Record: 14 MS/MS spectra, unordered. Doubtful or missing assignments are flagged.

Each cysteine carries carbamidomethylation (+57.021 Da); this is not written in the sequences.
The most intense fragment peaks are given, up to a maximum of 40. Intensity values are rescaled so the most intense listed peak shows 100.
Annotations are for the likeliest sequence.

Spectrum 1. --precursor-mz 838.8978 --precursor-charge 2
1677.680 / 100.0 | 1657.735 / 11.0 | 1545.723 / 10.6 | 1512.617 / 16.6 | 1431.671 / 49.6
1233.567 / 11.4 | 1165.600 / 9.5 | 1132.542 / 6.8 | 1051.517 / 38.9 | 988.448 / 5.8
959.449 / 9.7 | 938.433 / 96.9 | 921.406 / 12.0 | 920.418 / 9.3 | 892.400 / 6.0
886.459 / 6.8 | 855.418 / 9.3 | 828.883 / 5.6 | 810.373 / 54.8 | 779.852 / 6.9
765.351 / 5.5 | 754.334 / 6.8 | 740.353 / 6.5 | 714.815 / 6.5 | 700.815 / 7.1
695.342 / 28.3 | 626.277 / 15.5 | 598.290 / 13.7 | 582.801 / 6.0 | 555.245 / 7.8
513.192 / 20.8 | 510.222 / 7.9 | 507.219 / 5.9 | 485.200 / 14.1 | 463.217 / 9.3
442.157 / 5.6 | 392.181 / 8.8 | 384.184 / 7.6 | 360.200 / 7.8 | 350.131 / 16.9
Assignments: 360.200 (y3); 695.342 (y6); 810.373 (y7); 938.433 (y8); 1051.517 (y9); 582.801 (y10 2+); 350.131 (b3); 513.192 (b4); 626.277 (b5); 920.418 (y8-H2O); 921.406 (y8-NH3); 485.200 (a4); 392.181 (int. DYL); 442.157 (int. YDY); 555.245 (int. YDYL)
Top candidate: AYDYLIQN(deam)TSFANR (99%)
Error: -1.9 ppm
Observed mass: 1675.781 Da
Order not shown by the fragments: A1-D3, T9-F11, A12-R14

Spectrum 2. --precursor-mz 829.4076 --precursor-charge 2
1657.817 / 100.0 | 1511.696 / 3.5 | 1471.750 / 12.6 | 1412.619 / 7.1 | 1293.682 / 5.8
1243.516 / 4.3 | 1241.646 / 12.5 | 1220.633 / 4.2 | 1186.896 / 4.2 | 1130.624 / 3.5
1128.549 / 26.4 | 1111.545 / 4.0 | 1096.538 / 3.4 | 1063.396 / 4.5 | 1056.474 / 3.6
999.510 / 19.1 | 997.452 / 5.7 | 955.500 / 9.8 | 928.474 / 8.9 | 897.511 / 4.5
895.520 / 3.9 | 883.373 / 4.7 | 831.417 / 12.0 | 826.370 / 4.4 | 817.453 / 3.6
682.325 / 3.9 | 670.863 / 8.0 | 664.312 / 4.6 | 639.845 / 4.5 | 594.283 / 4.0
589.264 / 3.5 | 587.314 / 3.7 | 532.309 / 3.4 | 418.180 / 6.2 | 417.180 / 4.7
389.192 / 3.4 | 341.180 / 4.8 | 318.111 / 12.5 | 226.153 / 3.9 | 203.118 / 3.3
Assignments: 682.325 (y6); 928.474 (y8); 999.510 (y9); 1128.549 (y10); 1241.646 (y11); 670.863 (y12 2+); 1471.750 (y13); 318.111 (b3); 417.180 (b4); 1412.619 (b13); 1511.696 (b14); 1111.545 (y10-NH3); 1657.817 (prec)
Top candidate: ADMVIEAVFEDLGVK, carrying a sodium ion in place of a proton (+21.982 Da) at an undetermined site (90%)
Observed mass: 1656.801 Da

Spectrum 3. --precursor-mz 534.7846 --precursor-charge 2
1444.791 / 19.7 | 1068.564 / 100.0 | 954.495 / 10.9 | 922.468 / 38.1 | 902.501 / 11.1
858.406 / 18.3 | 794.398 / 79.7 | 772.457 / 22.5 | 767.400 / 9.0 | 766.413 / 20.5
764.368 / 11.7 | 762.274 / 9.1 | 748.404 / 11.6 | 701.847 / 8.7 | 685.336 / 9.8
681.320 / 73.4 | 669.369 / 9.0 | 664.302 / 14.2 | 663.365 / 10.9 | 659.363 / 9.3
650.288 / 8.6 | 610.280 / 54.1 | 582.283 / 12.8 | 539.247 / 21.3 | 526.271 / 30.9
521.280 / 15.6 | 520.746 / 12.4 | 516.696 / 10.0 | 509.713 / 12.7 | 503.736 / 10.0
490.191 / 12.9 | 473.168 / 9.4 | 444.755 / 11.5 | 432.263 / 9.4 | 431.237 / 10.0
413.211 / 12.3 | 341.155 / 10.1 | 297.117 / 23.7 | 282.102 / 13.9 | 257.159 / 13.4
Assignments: 659.363 (y6); 772.457 (y7); 297.117 (b3); 539.247 (b5); 610.280 (b6); 681.320 (b7); 794.398 (b8); 922.468 (b9); 257.159 (y5-NH3 2+); 664.302 (b7-NH3); 582.283 (a6); 526.271 (prec-NH3 2+); 1068.564 (prec)
Top candidate: QGE(-h2o)LEAALQK (60%); else anything else (40%)
Observed mass: 1067.555 Da

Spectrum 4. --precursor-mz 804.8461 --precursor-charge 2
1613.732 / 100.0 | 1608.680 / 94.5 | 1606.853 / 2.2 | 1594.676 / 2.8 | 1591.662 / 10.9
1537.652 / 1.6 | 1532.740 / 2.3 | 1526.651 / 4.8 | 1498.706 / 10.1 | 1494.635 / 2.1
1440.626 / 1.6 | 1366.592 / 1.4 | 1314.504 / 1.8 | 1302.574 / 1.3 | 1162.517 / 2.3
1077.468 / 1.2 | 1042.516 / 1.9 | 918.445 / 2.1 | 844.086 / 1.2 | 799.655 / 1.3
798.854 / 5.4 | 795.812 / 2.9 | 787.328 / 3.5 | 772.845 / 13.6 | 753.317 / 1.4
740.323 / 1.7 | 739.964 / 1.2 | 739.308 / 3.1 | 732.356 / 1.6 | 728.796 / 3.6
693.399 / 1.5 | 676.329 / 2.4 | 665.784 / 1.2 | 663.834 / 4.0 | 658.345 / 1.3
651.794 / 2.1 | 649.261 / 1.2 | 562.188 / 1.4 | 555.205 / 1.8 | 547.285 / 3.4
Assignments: 547.285 (y4); 676.329 (y5); 918.445 (y7); 1162.517 (y9); 1366.592 (y11); 1494.635 (y12); 562.188 (b5); 1302.574 (y11-CH4SO); 739.308 (y12-NH3 2+); 772.845 (prec-CH4SO 2+); 1608.680 (prec)
Top candidate: NQGM(ox)DEELERDEK (85%); else anything else (15%)
Error: +2.7 ppm
Observed mass: 1607.678 Da
Specificity: one end was not made by the enzyme
Order not shown by the fragments: G3-M4, E7-L8, R10-K13

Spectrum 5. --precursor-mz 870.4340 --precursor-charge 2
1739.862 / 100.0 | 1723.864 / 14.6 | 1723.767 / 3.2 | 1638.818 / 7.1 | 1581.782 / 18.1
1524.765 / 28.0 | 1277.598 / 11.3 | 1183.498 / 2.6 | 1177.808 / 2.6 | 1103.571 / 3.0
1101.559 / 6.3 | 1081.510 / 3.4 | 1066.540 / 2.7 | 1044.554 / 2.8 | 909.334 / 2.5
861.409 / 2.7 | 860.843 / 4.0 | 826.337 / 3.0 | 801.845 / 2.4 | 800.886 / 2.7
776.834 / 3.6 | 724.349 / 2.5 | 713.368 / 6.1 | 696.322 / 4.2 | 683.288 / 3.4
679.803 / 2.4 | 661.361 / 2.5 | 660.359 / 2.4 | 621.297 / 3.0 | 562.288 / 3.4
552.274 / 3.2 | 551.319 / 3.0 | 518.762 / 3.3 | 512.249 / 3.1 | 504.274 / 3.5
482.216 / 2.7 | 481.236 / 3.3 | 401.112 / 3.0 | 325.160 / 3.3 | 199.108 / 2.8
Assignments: 504.274 (y4); 660.359 (y6); 1044.554 (y10); 1101.559 (y11); 1524.765 (y15); 1581.782 (y16); 1638.818 (y17); 696.322 (b8); 621.297 (b7-H2O); 1739.862 (prec)
Top candidate: TGGPPTQGPGMVVGDELK (90%)
Error: -1.5 ppm
Observed mass: 1738.853 Da
Specificity: one end was not made by the enzyme
Order not shown by the fragments: P4-Q7, P9-V12, V13-G14, D15-K18

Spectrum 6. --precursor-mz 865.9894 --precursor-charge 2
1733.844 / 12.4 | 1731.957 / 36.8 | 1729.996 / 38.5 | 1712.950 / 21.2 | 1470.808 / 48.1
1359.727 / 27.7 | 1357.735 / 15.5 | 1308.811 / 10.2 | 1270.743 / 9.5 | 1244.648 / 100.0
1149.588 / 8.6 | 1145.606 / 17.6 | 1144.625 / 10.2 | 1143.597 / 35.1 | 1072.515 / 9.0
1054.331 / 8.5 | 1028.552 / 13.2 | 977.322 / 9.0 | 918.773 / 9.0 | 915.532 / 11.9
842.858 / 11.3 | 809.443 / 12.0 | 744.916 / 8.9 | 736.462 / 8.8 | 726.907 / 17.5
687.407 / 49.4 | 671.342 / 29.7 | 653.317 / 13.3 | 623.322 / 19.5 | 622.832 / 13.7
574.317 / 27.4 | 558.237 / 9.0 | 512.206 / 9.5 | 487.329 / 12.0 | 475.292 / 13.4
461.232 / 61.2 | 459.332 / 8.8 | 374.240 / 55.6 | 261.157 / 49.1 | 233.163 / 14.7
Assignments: 461.232 (y4); 574.317 (y5); 687.407 (y6); 1143.597 (y10); 1244.648 (y11); 622.832 (y11 2+); 1357.735 (y12); 1470.808 (y13); 809.443 (y14 2+); 261.157 (b2); 374.240 (b3); 487.329 (b4); 1270.743 (b11); 726.907 (y13-H2O 2+); 233.163 (a2); 459.332 (a4); 475.292 (int. FLLT)
Top candidate: IFLLTNN(deam)NLLLADQK (40%); else IFLLTN(deam)NNLLLADQK (30%); else IFLLTNNN(deam)LLLADQK (25%)
Positional isomers that this scan does not fully resolve.
Observed mass: 1729.964 Da

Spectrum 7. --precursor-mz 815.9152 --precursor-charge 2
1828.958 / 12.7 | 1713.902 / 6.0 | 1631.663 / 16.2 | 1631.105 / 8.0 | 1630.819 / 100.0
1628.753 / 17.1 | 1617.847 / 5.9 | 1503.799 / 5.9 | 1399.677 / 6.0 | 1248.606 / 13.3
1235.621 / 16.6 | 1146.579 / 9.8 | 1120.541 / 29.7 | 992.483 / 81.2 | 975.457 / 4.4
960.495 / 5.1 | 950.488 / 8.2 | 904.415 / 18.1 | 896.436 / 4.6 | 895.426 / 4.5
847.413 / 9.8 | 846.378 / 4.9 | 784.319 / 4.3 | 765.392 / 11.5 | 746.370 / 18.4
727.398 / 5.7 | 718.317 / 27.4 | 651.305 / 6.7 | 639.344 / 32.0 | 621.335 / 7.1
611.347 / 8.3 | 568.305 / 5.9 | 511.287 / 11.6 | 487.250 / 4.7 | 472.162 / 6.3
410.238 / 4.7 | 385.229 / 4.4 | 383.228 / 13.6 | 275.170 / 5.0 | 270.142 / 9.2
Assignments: 275.170 (y2); 651.305 (y5); 895.426 (y7); 992.483 (y8); 1120.541 (y10); 1248.606 (y11); 765.392 (y14 2+); 270.142 (b3); 383.228 (b4); 511.287 (b5); 568.305 (b6); 639.344 (b7); 975.457 (y8-NH3); 621.335 (b7-H2O); 611.347 (a7); 1630.819 (prec); 410.238 (int. PAIQ); 718.317 (int. PPFFNN(deam)); 896.436 (y7 isotope)
Top candidate: TPAIQGAPPFFNN(deam)QK (65%); else TPAIQGAPPFFN(deam)NQK (30%)
Positional isomers that this scan does not fully resolve.
Observed mass: 1629.816 Da

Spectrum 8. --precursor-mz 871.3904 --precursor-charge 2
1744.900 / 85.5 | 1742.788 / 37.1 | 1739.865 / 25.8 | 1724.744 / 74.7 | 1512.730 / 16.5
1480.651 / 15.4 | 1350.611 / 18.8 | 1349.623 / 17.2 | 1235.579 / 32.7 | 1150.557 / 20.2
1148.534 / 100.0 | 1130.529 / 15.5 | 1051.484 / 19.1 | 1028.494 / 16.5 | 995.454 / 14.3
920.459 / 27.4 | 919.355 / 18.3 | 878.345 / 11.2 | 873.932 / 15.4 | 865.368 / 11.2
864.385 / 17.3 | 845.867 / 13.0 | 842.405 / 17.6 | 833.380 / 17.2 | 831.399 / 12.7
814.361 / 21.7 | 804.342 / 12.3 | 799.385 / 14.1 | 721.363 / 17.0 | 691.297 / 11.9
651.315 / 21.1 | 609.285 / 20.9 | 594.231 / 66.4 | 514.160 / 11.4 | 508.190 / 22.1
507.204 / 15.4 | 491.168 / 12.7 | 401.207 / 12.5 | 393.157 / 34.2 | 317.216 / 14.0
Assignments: 317.216 (y3); 721.363 (y6); 920.459 (y8); 1051.484 (y9); 1148.534 (y10); 1235.579 (y11); 1349.623 (y12); 1480.651 (y13); 814.361 (y14 2+); 393.157 (b3); 507.204 (b4); 594.231 (b5); 691.297 (b6); 831.399 (y7-H2O); 1130.529 (y10-H2O); 609.285 (y11-H2O 2+)
Top candidate: NFMNSPMAQADW(diox)VAK (80%); else anything else (20%)
Observed mass: 1740.766 Da

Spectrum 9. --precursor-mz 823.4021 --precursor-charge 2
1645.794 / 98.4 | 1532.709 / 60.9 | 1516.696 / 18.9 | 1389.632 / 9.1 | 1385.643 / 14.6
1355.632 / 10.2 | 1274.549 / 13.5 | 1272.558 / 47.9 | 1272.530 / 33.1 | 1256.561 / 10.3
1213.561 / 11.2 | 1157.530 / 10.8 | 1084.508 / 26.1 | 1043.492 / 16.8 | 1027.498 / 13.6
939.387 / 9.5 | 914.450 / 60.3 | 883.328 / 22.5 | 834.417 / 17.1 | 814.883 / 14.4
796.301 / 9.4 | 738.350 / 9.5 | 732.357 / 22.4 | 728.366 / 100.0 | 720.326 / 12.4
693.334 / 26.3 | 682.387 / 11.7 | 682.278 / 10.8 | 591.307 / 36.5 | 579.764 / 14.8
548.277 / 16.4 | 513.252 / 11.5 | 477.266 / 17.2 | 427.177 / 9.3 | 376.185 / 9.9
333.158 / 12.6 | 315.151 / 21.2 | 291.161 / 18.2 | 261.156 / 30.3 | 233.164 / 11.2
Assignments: 291.161 (y3); 477.266 (y5); 591.307 (y6); 728.366 (y7); 914.450 (y8); 1043.492 (y9); 1157.530 (y10); 1272.558 (y11); 1385.643 (y12); 693.334 (y12 2+); 1532.709 (y13); 261.156 (b2); 732.357 (b6); 1256.561 (b10); 1355.632 (b11); 233.164 (a2); 814.883 (prec-NH3 2+); 1645.794 (prec); 376.185 (int. FIN(deam))
Top candidate: IFIN(deam)NEWHNSVSGK (95%)
Error: +0.0 ppm
Observed mass: 1644.790 Da
Order not shown by the fragments: S12-K14

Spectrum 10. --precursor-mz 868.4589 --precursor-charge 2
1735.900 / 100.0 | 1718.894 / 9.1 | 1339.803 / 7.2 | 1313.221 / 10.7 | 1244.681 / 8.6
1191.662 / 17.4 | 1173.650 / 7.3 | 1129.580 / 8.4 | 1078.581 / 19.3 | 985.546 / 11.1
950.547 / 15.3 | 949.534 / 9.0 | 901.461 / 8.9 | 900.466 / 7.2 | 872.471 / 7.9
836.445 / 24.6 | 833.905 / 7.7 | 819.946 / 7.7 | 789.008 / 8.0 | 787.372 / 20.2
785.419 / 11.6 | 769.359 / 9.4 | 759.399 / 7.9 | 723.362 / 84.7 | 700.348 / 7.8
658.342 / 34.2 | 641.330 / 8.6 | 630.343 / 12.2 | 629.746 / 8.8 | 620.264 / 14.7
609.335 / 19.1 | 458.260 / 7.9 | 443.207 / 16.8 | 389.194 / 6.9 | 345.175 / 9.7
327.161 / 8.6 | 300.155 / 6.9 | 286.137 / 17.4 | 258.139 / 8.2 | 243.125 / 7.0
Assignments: 723.362 (y6); 836.445 (y7); 949.534 (y8); 1078.581 (y9); 1191.662 (y10); 345.175 (b3); 658.342 (b6); 787.372 (b7); 900.466 (b8); 1173.650 (y10-H2O); 1244.681 (y11-H2O); 327.161 (b3-H2O); 769.359 (b7-H2O); 630.343 (a6); 872.471 (a8); 1735.900 (prec); 286.137 (int. IN(deam)G)
Top candidate: SKEEALELIN(deam)GYIQK (75%); else SKEEALELINGYIQ(deam)K (5%); else anything else (20%)
Positional isomers that this scan does not fully resolve.
Observed mass: 1734.903 Da

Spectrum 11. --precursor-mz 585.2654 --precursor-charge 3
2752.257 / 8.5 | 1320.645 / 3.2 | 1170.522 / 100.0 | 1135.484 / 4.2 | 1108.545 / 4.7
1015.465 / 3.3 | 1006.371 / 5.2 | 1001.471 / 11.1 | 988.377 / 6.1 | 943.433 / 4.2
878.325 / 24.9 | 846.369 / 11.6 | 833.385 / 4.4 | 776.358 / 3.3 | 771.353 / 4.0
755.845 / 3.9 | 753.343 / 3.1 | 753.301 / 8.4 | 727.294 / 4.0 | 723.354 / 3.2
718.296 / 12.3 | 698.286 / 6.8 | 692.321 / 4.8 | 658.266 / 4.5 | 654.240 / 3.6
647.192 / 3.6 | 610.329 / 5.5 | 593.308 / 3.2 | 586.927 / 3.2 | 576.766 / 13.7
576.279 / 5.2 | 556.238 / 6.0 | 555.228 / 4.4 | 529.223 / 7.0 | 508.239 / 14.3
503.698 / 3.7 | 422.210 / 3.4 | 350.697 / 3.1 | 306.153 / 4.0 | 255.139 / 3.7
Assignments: 776.358 (y6); 833.385 (y7); 1001.471 (y9); 654.240 (b7)
Top candidate: N(deam)ESGGHAVPAGSETHFR (40%); else anything else (60%)
Observed mass: 1752.774 Da

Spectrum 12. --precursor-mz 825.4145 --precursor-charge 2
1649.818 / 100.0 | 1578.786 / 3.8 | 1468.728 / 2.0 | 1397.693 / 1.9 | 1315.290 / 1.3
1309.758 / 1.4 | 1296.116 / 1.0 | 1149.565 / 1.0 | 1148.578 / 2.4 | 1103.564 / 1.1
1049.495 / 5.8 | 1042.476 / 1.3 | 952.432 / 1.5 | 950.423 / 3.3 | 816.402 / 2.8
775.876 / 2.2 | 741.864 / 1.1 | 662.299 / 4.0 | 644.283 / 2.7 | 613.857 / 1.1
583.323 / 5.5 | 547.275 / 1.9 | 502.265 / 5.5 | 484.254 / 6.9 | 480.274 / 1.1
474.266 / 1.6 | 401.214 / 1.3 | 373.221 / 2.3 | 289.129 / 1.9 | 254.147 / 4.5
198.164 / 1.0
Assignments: 547.275 (y5); 662.299 (y6); 950.423 (y8); 1049.495 (y9); 1148.578 (y10); 254.147 (b3); 401.214 (b4); 502.265 (b5); 1103.564 (b10); 644.283 (y6-H2O); 484.254 (b5-H2O); 583.323 (b6-H2O); 373.221 (a4); 816.402 (prec-H2O 2+); 1649.818 (prec)
Top candidate: (+26)-VGAFTVVCKDAEEAK (70%); else anything else (30%)
Observed mass: 1648.814 Da

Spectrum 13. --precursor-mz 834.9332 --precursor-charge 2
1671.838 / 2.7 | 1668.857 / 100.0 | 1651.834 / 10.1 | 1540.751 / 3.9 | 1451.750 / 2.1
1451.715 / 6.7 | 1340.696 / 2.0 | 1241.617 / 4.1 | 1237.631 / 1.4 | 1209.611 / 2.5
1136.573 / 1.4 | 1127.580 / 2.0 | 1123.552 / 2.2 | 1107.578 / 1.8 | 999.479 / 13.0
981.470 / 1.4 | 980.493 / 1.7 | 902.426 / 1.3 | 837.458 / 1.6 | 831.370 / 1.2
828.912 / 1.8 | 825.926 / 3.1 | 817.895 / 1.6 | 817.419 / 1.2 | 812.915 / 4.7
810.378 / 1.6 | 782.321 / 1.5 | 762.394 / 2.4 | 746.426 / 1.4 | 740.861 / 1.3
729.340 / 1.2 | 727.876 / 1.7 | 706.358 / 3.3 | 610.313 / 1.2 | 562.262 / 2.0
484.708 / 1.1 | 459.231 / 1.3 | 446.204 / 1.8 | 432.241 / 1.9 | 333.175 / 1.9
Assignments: 333.175 (y3); 432.241 (y4); 831.370 (y7); 902.426 (y8); 999.479 (y9); 1127.580 (y10); 1241.617 (y11); 1340.696 (y12); 706.358 (y13 2+); 1136.573 (b11); 1237.631 (b12); 1451.715 (b14); 981.470 (y9-H2O); 610.313 (b12-H2O 2+); 825.926 (prec-H2O 2+); 1668.857 (prec)
Top candidate: TGVAVNKPAEFTVDAK + a sodium ion in place of a proton (+21.982 Da) (site open) (90%)
Observed mass: 1667.852 Da

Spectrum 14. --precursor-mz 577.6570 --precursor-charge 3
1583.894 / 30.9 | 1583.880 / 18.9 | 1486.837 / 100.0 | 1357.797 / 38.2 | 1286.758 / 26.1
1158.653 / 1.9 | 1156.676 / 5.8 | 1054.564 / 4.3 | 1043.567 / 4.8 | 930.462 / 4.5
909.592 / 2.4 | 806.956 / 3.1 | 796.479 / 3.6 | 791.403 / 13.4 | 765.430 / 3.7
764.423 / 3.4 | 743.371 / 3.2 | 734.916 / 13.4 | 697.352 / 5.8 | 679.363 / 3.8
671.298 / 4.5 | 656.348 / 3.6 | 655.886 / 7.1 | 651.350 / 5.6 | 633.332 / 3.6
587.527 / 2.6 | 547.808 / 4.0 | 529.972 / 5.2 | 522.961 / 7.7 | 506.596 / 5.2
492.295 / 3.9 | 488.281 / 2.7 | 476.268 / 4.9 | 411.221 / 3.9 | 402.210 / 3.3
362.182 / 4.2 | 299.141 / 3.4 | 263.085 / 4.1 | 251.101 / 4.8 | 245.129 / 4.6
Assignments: 492.295 (y4); 791.403 (y7); 1286.758 (y11); 1357.797 (y12); 1486.837 (y13); 1583.894 (y14); 245.129 (b2); 362.182 (y3-NH3); 1043.567 (y9-NH3); 734.916 (y13-H2O 2+)
Top candidate: FPEAIIIRPSDIFGR (85%); else anything else (15%)
Error: -1.4 ppm
Observed mass: 1729.949 Da
Specificity: one end was not made by the enzyme
Order not shown by the fragments: I5-R8, P9-D11, I12-R15

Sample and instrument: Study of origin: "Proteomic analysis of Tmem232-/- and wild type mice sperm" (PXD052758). The biological source of the sample is Mus musculus. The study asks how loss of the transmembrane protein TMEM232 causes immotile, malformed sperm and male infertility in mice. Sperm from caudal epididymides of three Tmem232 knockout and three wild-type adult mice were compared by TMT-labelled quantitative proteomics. Proteins were proteolysed with trypsin. For these measurements the instrument was timsTOF Pro. Fragments with a clear isotope pattern were recalculated as singly charged ions.